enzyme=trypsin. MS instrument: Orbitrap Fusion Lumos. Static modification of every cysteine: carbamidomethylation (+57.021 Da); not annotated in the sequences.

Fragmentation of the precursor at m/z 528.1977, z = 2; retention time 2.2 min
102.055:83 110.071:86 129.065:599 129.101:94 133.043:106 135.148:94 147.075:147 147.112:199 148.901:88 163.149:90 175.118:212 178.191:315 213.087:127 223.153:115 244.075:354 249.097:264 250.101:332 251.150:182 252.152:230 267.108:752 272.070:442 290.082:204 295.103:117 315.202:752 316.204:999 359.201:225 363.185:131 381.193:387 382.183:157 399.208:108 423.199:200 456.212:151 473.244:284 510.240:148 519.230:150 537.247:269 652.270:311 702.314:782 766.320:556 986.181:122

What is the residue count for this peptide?
Its length is 8 residues.

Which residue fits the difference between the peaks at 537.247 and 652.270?
Gap 115.023: aspartate (D), residue mass 115.027.

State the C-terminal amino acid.
R, arginine.

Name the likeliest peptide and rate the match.
ECNDNTM[+15.9949]R, 99%

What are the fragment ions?
175.118 → y1
423.199 → y3
537.247 → y4
652.270 → y5
766.320 → y6
290.082 → b2
359.201 → y3-CH4SO
473.244 → y4-CH4SO
519.230 → y4-H2O
702.314 → y6-CH4SO
272.070 → b2-H2O
102.055 → a1
133.043 → imm. C(cam)